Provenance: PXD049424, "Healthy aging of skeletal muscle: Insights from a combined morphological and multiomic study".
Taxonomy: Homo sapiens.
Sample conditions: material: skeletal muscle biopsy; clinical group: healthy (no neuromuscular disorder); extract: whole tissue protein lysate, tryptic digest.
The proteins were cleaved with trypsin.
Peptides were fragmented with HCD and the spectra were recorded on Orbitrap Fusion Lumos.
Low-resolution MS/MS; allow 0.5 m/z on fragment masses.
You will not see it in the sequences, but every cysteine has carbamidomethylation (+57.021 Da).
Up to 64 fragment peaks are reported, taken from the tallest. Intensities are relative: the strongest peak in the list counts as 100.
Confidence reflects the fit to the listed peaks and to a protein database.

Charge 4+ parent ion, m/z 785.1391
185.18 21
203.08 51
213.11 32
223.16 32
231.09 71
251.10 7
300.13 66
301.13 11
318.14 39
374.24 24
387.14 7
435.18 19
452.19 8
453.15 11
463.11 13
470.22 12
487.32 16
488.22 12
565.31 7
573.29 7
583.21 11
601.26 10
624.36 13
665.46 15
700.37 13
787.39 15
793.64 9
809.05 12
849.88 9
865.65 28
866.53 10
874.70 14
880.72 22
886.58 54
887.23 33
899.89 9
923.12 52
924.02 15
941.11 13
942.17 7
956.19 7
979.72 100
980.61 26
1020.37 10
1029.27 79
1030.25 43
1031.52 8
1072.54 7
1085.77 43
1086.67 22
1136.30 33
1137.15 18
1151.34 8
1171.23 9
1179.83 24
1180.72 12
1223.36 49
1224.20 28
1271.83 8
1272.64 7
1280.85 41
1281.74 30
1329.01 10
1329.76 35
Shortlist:
- TESYPDSSTLVIDIAERDDSGVYHINLK (99%)
PTMs: none
Formula: C136H213N35O50
Intensity explained: 61%
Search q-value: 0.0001
Protein match: Myosin-binding protein C, slow-type (MYBPC1, Q00872)
Species: Homo sapiens
Observed mass: 3136.527 Da
Fragment annotation: 203.08 is a2, 213.11 is b2-H2O, 231.09 is b2, 300.13 is b3-H2O, 318.14 is b3, 374.24 is y3, 463.11 is b4-H2O, 470.22 is y4-NH3, 487.32 is y4, 573.29 is y10(2+), 624.36 is y5, 787.39 is y6, 809.05 is y14(2+), 865.65 is y15(2+), 886.58 is y7, 923.12 is y16(2+), 941.11 is y25(3+), 979.72 is y17(2+), 1029.27 is y18(2+), 1085.77 is y19(2+), 1136.30 is y20(2+), 1179.83 is y21(2+), 1223.36 is y22(2+), 1271.83 is y23-H2O(2+), 1280.85 is y23(2+), 1329.01 is y24(2+)